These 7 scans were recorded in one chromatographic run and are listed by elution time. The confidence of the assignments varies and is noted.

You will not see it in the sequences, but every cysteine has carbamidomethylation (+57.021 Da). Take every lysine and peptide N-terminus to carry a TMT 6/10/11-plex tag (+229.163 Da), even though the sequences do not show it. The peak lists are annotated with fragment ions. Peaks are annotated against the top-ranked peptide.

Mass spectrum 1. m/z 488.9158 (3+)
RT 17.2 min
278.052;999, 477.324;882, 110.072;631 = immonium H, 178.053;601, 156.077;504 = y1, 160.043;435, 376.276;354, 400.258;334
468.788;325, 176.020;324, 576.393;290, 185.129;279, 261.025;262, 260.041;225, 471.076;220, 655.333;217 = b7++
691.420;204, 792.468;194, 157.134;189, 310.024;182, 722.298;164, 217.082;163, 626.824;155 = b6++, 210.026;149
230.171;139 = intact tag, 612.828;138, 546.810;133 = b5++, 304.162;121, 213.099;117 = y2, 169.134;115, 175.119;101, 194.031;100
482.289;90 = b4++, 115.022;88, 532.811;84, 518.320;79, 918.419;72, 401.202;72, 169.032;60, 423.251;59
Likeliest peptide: DKFNECGH
Match confidence: high, 95%
Next best: none in contention
Precursor error: +1.6 ppm

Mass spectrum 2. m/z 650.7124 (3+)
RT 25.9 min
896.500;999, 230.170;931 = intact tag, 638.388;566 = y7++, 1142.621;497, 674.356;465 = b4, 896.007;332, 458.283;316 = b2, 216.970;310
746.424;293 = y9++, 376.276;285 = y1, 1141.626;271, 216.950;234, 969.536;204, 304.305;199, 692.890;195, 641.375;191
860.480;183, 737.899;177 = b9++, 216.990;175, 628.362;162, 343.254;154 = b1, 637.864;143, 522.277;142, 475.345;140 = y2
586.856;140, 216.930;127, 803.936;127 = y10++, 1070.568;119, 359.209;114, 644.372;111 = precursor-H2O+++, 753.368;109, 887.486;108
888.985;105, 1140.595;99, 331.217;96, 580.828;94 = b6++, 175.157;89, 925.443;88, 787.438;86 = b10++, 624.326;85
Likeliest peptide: IDTDKENAEVK via the M+1 peak
Match confidence: very high, 99%
Next best: none in contention
Organism: Rattus norvegicus

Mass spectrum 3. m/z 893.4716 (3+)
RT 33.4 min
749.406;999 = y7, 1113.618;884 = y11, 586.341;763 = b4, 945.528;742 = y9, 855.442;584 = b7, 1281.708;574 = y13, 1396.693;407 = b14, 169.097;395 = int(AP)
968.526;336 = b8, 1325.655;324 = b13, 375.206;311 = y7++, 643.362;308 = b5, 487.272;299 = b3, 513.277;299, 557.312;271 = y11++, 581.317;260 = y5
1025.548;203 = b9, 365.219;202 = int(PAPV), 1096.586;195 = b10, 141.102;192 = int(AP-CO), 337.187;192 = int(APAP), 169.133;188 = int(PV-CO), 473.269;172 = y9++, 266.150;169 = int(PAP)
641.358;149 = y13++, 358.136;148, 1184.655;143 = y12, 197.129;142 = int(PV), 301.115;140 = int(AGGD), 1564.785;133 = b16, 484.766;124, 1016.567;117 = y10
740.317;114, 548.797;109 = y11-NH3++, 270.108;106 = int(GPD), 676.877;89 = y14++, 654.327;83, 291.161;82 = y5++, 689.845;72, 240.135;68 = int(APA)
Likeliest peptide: DAAVGPDLGAGGDAPAPAPVPAPAHTR via the M+1 peak
Match confidence: very high, 99%
Next best: none in contention

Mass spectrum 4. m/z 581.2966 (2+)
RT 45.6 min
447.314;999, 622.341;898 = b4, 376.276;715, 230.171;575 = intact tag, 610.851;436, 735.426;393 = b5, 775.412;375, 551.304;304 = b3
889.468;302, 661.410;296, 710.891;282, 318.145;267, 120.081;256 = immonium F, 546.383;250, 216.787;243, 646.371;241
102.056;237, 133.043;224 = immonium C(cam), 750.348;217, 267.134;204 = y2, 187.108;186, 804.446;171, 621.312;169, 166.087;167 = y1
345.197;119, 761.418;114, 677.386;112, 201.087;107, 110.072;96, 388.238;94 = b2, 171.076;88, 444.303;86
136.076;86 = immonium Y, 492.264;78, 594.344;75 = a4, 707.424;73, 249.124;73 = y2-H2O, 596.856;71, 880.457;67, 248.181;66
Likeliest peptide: SAYALCTF
Match confidence: very high, 99%
Next best: none in contention
Precursor error: +4.1 ppm
Organism: Rattus norvegicus

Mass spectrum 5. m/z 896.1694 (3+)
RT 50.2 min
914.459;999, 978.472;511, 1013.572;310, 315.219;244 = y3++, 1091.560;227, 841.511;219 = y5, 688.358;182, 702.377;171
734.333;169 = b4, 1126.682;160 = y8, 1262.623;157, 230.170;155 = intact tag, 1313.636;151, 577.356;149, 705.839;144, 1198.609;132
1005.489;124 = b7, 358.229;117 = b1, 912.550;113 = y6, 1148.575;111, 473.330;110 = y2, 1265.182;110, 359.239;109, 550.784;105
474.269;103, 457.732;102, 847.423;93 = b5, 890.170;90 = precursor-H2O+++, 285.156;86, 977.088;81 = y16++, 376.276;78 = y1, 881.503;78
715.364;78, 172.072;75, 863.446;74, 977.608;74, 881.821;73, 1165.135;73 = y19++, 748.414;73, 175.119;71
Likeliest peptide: QTCDLGTLESLLLTAPDRPK
Match confidence: very high, 99%
Next best: none in contention
Precursor error: +3.2 ppm

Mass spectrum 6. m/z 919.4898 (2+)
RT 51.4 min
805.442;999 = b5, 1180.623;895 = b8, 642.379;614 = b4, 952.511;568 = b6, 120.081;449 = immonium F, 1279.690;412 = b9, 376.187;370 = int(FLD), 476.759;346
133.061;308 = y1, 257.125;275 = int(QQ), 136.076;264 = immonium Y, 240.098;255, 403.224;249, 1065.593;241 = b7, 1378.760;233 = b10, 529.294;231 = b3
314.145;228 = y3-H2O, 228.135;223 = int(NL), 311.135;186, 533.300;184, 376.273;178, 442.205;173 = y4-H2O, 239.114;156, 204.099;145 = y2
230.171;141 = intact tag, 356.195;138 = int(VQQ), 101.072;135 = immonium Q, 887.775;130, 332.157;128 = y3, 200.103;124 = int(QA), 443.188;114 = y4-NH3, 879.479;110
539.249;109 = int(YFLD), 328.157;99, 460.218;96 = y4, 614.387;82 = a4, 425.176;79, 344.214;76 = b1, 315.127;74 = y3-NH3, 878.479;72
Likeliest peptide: NANLYFLDVVQQAN
Match confidence: very high, 99%
Next best: none in contention
Precursor error: +4.2 ppm
Organism: Rattus norvegicus

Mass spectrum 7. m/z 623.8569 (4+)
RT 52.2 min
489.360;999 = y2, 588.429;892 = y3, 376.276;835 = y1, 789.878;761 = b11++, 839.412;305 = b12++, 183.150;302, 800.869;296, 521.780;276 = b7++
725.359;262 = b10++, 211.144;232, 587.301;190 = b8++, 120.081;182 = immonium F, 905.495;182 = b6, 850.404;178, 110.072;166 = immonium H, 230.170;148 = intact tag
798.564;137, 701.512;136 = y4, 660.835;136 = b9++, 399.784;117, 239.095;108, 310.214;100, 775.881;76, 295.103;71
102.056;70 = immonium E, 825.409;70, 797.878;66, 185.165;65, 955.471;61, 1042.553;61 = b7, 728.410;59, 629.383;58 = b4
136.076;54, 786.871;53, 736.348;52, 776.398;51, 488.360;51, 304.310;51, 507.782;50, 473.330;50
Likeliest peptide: ANITFEHMFEEVP[Oxidation]IVIK via the M+1 peak
Match confidence: moderate, 80%
Next best: ANITFEHM[Oxidation]FEEVPIVIK via the M+1 peak (very low, 5%)
These differ only in where the modification sits.
Organism: Rattus norvegicus

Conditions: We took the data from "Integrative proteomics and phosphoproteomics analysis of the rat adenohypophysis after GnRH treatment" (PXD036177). Taxonomy: Rattus norvegicus. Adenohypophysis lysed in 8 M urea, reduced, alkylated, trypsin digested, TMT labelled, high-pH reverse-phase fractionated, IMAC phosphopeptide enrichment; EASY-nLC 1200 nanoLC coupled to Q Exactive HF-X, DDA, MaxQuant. The peptides result from digestion with trypsin. Fragmentation type: HCD.